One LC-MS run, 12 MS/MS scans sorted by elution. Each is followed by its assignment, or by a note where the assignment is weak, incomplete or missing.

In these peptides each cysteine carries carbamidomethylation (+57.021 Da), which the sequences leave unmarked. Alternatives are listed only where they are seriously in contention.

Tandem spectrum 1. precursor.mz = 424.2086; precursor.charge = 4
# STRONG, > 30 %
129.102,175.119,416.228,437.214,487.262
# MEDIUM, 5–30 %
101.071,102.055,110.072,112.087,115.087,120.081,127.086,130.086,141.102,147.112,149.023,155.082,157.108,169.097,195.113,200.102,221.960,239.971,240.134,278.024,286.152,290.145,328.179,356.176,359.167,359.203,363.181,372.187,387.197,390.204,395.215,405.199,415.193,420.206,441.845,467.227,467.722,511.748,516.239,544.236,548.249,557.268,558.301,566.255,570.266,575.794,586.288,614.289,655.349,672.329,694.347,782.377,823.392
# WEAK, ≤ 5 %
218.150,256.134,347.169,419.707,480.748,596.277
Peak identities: 175.119 y1 +R, 290.145 y2 +D, 437.214 y3 +F, 566.255 y4 +E, 694.347 y5 +K, 823.392 y6 +E, 511.748 y8++ +AQ, 575.794 y9++ +K, 286.152 b2 +RE, 415.193 b3 +E, 544.236 b4 +E, 672.329 b5 +K, 372.187 b6++ +A, 157.108 y1-H2O, 548.249 y4-H2O, 467.227 y7-H2O++, 363.181 b6-H2O++, 387.197 a3, 516.239 a4, 419.707 parent-H2O++++, 101.071 Imm-Q, 102.055 Imm-E, 112.087 Imm-R-NH3, 120.081 Imm-F
ID: REEEKAQEKEFDR
Estimated probability: 0.99
Error: -0.8 ppm
Cleavages seen: 11 of 12

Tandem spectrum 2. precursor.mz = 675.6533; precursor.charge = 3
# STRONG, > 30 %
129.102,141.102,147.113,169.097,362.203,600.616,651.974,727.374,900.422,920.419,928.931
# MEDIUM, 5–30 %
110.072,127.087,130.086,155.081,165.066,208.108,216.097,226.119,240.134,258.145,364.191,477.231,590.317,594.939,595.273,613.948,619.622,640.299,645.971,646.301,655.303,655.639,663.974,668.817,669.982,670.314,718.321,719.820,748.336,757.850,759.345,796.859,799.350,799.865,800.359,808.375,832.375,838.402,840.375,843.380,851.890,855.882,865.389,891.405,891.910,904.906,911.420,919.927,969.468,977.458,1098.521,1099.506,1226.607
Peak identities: 147.113 y1 +K, 362.203 y3 +SQ, 477.231 y4 +D, 590.317 y5 +L, 727.374 y6 +H, 364.191 y6++, 969.468 y8 +NQ, 1098.521 y9 +E, 1226.607 y10 +K, 757.850 y12++ +CQ, 808.375 y13++ +T, 851.890 y14++ +S, 900.422 y15++ +P, 600.616 y15+++, 928.931 y16++ +G, 619.622 y16+++, 977.458 y17++ +P, 651.974 y17+++, 169.097 b2 +AP, 226.119 b3 +G, 799.350 b8, 718.321 b13++, 832.375 b15++ +LD, 129.102 y1-H2O, 130.086 y1-NH3, 258.145 y2-NH3, 838.402 y7-NH3, 799.865 y13-NH3++, 843.380 y14-NH3++, 891.405 y15-H2O++, 891.910 y15-NH3++, 919.927 y16-H2O++, 920.419 y16-NH3++, 208.108 b3-H2O, 141.102 a2, 669.982 parent-NH3+++, 127.087 int. PG-CO, 155.081 int. PG, 216.097 int. SQ, 110.072 Imm-H, 670.314 parent-NH3+++ 13C, 800.359 y13-NH3++ 13C
ID: APGPSTCQKENQHLDSQK
Estimated probability: 0.99
Error: -0.0 ppm
Cleavages seen: 14 of 17

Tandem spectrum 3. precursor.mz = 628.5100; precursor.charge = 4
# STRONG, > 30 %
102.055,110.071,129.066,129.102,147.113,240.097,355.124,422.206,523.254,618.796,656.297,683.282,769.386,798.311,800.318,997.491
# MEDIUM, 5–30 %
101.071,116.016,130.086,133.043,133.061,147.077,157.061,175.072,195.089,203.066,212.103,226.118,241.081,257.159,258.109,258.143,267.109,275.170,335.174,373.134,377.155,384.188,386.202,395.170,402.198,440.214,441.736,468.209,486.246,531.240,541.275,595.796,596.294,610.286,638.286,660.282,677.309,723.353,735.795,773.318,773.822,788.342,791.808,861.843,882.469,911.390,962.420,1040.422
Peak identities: 147.113 y1 +K, 335.174 y3 +GM, 422.206 y4 +S, 523.254 y5 +T, 683.282 y6 +C, 798.311 y7 +D, 911.390 y8 +L, 861.843 y14++, 203.066 b2 +SD, 402.198 b4 +KA, 531.240 b5 +E, 660.282 b6 +E, 788.342 b7 +Q, 735.795 b12++, 800.318 b13++ +E, 129.102 y1-H2O, 130.086 y1-NH3, 773.318 y13-NH3++, 384.188 b4-H2O, 791.808 b13-NH3++, 175.072 a2, 377.155 int. QEH-H2O, 395.170 int. QEH, 101.071 Imm-Q, 102.055 Imm-E, 110.071 Imm-H, 133.043 Imm-C(cam), 773.822 y13-NH3++ 13C
ID: SDKAEEQCQEHQELDCTSGMK with an M+1 precursor
Estimated probability: 0.90
Cleavages seen: 13 of 20

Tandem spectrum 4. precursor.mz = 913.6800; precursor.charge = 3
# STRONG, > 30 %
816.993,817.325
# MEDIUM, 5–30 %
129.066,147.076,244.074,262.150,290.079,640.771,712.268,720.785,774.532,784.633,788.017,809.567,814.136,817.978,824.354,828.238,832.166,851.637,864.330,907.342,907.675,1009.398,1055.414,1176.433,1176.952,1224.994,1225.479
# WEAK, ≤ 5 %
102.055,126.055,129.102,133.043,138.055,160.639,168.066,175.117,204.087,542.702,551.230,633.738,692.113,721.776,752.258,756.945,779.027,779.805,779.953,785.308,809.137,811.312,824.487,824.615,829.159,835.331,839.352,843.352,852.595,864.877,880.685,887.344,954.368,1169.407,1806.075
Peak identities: 175.117 y1 +R, 262.150 y2 +S, 551.230 y4 +CE, 839.352 y6 +KC, 954.368 y7 +D, 1055.414 y8 +T, 835.331 y13++, 1176.952 y19++, 1225.479 y20++ +P, 290.079 b2 +EC, 712.268 y11-H2O++, 102.055 a1, 907.675 parent-H2O+++, 133.043 Imm-C(cam)
ID: ECPPSCHSDIDCPQ[Deamidated]TDKCCESR
Estimated probability: 0.70
Next best: ECPPSCHSDIDCPQTDKCCESR with an M+1 precursor - 0.15
The 1 Da shift has two readings: isotope or deamidation.

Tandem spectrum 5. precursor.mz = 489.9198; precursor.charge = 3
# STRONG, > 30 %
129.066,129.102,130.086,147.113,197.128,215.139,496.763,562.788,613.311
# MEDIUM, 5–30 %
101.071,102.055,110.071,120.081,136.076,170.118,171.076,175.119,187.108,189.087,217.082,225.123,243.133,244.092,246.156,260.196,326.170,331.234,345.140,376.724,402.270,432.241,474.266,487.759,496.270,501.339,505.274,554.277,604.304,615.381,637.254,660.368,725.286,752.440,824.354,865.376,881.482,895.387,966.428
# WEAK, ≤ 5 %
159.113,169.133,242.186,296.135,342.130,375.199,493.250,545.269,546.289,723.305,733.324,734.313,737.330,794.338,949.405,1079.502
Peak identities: 147.113 y1 +K, 260.196 y2 +L, 331.234 y3 +A, 402.270 y4 +A, 501.339 y5 +V, 615.381 y6 +N, 752.440 y7 +H, 376.724 y7++, 881.482 y8 +E, 505.274 y9++ +Q, 562.788 y10++ +D, 613.311 y11++ +T, 243.133 b2 +EI, 129.102 y1-H2O, 130.086 y1-NH3, 242.186 y2-H2O, 432.241 y8-H2O++, 496.270 y9-H2O++, 496.763 y9-NH3++, 554.277 y10-NH3++, 604.304 y11-H2O++, 225.123 b2-H2O, 326.170 b3-H2O, 949.405 b8-H2O, 102.055 a1, 215.139 a2, 189.087 int. TD-CO, 217.082 int. TD, 244.092 int. DQ, 345.140 int. TDQ, 101.071 Imm-Q, 110.071 Imm-H
ID: EITDQEHNVAALK
Estimated probability: 0.99
Error: +0.7 ppm
Cleavages seen: 11 of 12

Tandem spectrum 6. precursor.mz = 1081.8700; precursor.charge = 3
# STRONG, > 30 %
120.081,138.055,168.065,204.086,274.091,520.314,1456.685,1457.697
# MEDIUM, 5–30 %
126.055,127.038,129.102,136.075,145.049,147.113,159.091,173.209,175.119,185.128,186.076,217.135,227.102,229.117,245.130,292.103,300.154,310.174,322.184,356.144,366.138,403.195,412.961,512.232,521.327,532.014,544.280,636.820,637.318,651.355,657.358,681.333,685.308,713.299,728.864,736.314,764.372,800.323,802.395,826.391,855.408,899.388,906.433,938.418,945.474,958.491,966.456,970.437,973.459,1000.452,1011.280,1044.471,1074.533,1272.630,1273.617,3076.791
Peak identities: 147.113 y1 +K, 310.174 y2 +Y, 520.314 y4 +PI, 651.355 y5 +M, 1074.533 y8 +EFF, 1272.630 y10 +PT, 636.820 y10++, 728.864 y12++ +PS, 802.395 y13++ +F, 185.128 b2 +AL, 300.154 b3 +D, 544.280 b5 +ML, 657.358 b6 +L, 764.372 b14++, 129.102 y1-H2O, 512.232 int. PSPTE, 120.081 Imm-F, 136.075 Imm-Y, 637.318 y10++ 13C
ID: ALDMLLSAPKDENEIFPSPTEFFMPIYK
Estimated probability: 0.99
Error: -1.2 ppm
Cleavages seen: 13 of 27

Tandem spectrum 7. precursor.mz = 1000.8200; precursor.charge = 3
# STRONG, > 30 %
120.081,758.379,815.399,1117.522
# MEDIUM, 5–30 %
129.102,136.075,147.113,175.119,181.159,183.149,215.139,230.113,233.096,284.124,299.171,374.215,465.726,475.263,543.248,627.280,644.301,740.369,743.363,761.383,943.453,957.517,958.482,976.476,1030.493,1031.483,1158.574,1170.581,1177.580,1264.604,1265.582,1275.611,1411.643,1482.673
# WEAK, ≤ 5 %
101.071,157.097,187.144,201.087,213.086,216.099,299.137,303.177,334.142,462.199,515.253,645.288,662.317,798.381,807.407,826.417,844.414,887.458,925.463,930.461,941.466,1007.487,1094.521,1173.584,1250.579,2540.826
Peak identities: 175.119 y1 +R, 303.177 y2 +Q, 374.215 y3 +A, 475.263 y4 +T, 758.379 y7 +PGE, 815.399 y8 +G, 943.453 y9 +Q, 1030.493 y10 +S, 1117.522 y11 +S, 1264.604 y12 +F, 1411.643 y13 +F, 1482.673 y14 +A, 798.381 y15++ +I, 233.096 b2 +TM, 334.142 b3 +T, 462.199 b4 +Q, 662.317 b6 +SL, 761.383 b7 +V, 740.369 y7-H2O, 644.301 b6-H2O, 645.288 b6-NH3, 743.363 b7-H2O, 844.414 b8-H2O, 957.517 b9-H2O, 958.482 b9-NH3, 1158.574 b11-NH3, 187.144 int. TL-CO, 201.087 int. AE, 215.139 int. TL, 216.099 int. QS, 230.113 int. TQ, 284.124 int. PGE, 299.171 int. NIA, 101.071 Imm-Q, 120.081 Imm-F
ID: TMTQSLVTLAEDNIAFFSSQGPGETAQR with an M+1 precursor
Estimated probability: 0.90
Cleavages seen: 18 of 27

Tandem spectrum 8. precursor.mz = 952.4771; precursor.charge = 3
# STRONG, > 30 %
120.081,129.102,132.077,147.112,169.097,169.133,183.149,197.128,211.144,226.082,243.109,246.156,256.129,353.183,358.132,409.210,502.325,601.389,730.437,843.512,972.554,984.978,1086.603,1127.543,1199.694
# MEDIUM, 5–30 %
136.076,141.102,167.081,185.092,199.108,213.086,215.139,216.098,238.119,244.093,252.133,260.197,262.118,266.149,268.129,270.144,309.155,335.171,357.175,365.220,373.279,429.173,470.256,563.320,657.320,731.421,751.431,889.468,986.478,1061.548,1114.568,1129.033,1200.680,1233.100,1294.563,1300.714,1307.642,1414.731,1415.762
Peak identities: 147.112 y1 +K, 260.197 y2 +L, 373.279 y3 +L, 502.325 y4 +E, 601.389 y5 +V, 730.437 y6 +E, 843.512 y7 +L, 972.554 y8 +E, 1086.603 y9 +N, 1199.694 y10 +L, 1300.714 y11 +T, 243.109 b2 +NQ, 358.132 b3 +N[Deamidated], 429.173 b4 +A, 1294.563 b11, 129.102 y1-H2O, 226.082 b2-NH3, 357.175 int. LNE, 470.256 int. LNEL, 120.081 Imm-F, 136.076 Imm-Y
ID: NQN[Deamidated]ASLYKDCVFNTLNELEVELLK
Estimated probability: 0.90
Next best: N[Deamidated]QNASLYKDCVFNTLNELEVELLK - 0.05
These differ only in where the modification sits.
Error: +1.3 ppm
Cleavages seen: 15 of 23

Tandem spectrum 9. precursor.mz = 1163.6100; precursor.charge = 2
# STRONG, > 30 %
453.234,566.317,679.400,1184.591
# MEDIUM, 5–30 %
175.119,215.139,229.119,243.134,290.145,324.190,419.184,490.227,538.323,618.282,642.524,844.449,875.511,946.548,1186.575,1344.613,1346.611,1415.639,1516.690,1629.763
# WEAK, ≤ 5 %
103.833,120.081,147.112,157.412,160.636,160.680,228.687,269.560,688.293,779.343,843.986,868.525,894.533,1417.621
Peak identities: 175.119 y1 +R, 290.145 y2 +D, 419.184 y3 +E, 490.227 y4 +A, 618.282 y5 +Q, 844.449 y7 +LI, 1184.591 y10 +PQD, 1344.613 y11 +C, 1415.639 y12 +A, 1516.690 y13 +T, 1629.763 y14 +L, 324.190 b3-NH3, 453.234 b4-NH3, 566.317 b5-NH3, 679.400 b6-NH3, 215.139 int. LT, 229.119 int. VE, 243.134 int. EI
ID: QLVEIILTACPQDLIQAEDR with an M+1 precursor
Estimated probability: 0.70
Next best: Q[Deamidated]LVEIILTACPQDLIQAEDR - 0.20
The 1 Da shift has two readings: isotope or deamidation.

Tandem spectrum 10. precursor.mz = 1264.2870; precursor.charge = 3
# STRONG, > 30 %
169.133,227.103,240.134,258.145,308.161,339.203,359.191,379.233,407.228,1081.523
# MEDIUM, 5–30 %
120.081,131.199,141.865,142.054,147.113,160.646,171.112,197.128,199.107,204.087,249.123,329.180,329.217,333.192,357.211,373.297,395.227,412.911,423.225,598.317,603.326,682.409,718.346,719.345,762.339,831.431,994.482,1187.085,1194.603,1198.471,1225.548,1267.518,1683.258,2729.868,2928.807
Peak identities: 147.113 y1 +K, 333.192 y2 +W, 603.326 y5 +GNV, 718.346 y6 +D, 831.431 y7 +L, 994.482 y8 +Y, 1081.523 y9 +S, 1194.603 y10 +I, 308.161 b3-NH3, 407.228 b4-NH3, 329.180 int. TLN, 120.081 Imm-F, 719.345 y6 13C
ID: QVPVPEPDTYNGIFTTLNFQGNYISYLDGNVWK with an M+1 precursor
Estimated probability: 0.85
Cleavages seen: 8 of 32

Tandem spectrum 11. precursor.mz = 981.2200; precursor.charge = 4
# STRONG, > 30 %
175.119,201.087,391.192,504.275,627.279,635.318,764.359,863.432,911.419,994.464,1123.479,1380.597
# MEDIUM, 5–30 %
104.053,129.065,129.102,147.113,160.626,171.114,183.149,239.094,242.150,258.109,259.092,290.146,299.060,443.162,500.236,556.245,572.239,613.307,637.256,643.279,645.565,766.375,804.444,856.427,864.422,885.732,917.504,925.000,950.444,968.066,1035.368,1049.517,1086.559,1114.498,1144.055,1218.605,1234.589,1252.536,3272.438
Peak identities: 175.119 y1 +R, 290.146 y2 +D, 391.192 y3 +T, 504.275 y4 +L, 635.318 y5 +M, 764.359 y6 +E, 863.432 y7 +V, 994.464 y8 +M, 1252.536 y10 +EE, 1380.597 y12 +GA, 242.150 b2 +LQ, 500.236 b4 +EE, 129.065 int. GA, 171.114 int. LG, 201.087 int. AE, 258.109 int. QE, 259.092 int. EE, 104.053 Imm-M
ID: LQEELSQAESTIDELKEQVDAALGAEEMVEMLTDR with an M+1 precursor
Estimated probability: 0.70
Next best: LQEELSQ[Deamidated]AESTIDELKEQVDAALGAEEMVEMLTDR - 0.10; LQEELSQAESTIDELKEQ[Deamidated]VDAALGAEEMVEMLTDR - 0.10

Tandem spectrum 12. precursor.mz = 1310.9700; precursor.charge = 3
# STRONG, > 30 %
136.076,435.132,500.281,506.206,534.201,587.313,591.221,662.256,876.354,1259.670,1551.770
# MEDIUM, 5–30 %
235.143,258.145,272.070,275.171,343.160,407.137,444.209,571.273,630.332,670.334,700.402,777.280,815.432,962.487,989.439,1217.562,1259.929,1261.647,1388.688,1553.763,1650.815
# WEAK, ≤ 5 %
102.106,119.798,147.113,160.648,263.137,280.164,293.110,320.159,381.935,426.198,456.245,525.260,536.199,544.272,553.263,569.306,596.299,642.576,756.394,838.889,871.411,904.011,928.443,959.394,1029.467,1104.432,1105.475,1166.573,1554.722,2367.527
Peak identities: 147.113 y1 +K, 275.171 y2 +Q, 500.281 y4 +PQ, 587.313 y5 +S, 700.402 y6 +L, 815.432 y7 +D, 962.487 y8 +F, 1259.670 y11 +PTV, 630.332 y11++, 1388.688 y12 +E, 1551.770 y13 +Y, 1650.815 y14 +V, 258.145 y2-NH3, 569.306 y5-H2O, 272.070 b2-NH3, 435.132 b3-NH3, 534.201 b4-NH3, 591.221 b5-NH3, 662.256 b6-NH3, 777.280 b7-NH3, 876.354 b8-NH3, 989.439 b9-NH3, 1217.562 b11-NH3, 235.143 int. YV-CO, 263.137 int. YV, 293.110 int. YE, 320.159 int. YVG, 343.160 int. VGAD, 136.076 Imm-Y
ID: CQYVGADVLDLAETMVASADGLVYEPTVFDLSPQQK with an M+1 precursor
Estimated probability: 0.75
Next best: Q[Deamidated]CYVGADVLDLAETMVASADGLVYEPTVFDLSPQQK - 0.15

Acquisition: Sample organism: Homo sapiens. Conditions of this sample: material: ejaculated spermatozoa. Protease: trypsin. Precursors were fragmented using HCD.